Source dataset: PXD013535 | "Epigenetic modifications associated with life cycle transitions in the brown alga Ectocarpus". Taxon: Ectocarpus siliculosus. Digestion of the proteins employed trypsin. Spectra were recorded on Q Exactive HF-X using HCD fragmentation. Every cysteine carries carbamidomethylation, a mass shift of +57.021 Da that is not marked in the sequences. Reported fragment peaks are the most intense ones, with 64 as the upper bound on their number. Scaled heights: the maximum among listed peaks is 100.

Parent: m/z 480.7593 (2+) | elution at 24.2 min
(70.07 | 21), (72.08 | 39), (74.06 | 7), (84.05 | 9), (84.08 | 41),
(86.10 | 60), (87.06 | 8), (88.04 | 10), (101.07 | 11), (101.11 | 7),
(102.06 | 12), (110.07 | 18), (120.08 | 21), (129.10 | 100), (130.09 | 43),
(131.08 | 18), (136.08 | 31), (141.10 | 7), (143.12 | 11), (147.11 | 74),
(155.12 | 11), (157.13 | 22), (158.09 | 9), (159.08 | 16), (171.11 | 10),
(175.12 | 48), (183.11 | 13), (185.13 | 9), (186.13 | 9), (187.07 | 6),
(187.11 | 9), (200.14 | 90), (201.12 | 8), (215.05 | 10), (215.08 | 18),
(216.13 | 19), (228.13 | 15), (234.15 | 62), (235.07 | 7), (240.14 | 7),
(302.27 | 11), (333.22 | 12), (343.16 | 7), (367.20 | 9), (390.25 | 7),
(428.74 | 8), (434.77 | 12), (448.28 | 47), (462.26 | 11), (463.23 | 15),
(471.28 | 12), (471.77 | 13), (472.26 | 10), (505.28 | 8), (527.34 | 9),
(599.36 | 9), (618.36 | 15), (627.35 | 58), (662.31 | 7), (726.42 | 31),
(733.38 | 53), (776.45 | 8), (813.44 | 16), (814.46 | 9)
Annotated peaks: 84.08 -> K-NH3 immonium | 86.10 -> L/I immonium | 87.06 -> a1 | 88.04 -> D immonium | 101.11 -> K immonium | 158.09 -> y1-NH3 | 175.12 -> y1 | 200.14 -> a2 | 228.13 -> b2 | 343.16 -> b3 | 367.20 -> y6++ | 390.25 -> y3 | 505.28 -> y4 | 618.36 -> y5 | 733.38 -> y6
Hits:
- NIDLDSKR (confidence 0.95)
Chemical formula: C39H69N13O15 | Monoisotopic mass: 959.5036 Da | Precursor error: +0.5 ppm | Bonds covered: 5 of 7 | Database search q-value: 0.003 | Neutral mass: 959.504 Da | Order not shown by the fragments: N1-I2, S6-K7